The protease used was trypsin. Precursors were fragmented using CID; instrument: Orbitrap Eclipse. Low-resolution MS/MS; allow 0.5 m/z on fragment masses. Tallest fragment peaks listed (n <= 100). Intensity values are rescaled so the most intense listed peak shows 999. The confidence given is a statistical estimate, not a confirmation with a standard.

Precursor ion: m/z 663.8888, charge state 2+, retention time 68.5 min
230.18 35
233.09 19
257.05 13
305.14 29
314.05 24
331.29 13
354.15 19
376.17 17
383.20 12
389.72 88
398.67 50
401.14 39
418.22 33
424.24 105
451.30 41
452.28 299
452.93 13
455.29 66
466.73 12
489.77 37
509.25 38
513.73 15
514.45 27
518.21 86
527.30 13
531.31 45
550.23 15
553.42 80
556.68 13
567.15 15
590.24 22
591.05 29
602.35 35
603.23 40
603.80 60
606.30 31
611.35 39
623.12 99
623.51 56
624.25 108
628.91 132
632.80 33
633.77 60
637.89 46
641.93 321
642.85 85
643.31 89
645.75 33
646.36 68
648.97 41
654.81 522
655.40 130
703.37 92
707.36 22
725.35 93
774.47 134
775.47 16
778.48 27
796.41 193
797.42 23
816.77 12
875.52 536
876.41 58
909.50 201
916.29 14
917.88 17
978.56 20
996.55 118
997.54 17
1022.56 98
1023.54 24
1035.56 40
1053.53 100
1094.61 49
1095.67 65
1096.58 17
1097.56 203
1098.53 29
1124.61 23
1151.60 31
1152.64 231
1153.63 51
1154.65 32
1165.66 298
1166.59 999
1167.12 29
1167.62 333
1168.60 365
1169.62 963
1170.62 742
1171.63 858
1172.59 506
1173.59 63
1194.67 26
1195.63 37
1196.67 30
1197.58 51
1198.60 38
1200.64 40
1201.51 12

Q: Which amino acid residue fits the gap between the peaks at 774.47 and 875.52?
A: The distance between the peaks is 101.05, which fits the residue mass of threonine (T), 101.05.

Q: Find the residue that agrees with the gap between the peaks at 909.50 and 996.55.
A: The step is 87.05; serine (S) has residue mass 87.03 and matches it.

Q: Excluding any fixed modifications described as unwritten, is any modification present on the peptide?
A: Yes, specifically a TMTpro tag on the N-terminus.

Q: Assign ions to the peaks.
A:
m/z 401.14: y4-NH3
m/z 418.22: y4
m/z 424.24: a1
m/z 452.28: b1
m/z 531.31: y5
m/z 553.42: b2
m/z 602.35: y6
m/z 606.30: b3-H2O
m/z 624.25: b3
m/z 654.81: precursor-H2O^2
m/z 703.37: y7
m/z 707.36: b4-H2O
m/z 725.35: b4
m/z 774.47: y8
m/z 775.47: y8 isotope
m/z 778.48: b5-H2O
m/z 796.41: b5
m/z 797.42: b5 isotope
m/z 875.52: y9
m/z 876.41: y9 isotope
m/z 909.50: b6
m/z 978.56: b7-H2O
m/z 996.55: b7
m/z 997.54: b7 isotope
m/z 1035.56: b8-H2O
m/z 1053.53: b8
m/z 1124.61: a9
m/z 1152.64: b9
m/z 1153.63: b9 isotope

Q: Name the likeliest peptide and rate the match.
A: [TMTpro]-FTATALSGVR, 0.99

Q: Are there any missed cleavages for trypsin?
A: Count: 0.

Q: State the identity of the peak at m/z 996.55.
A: The ion observed at m/z 996.55 is b7. It represents the first 7 residues (FTATALS), charge 1+.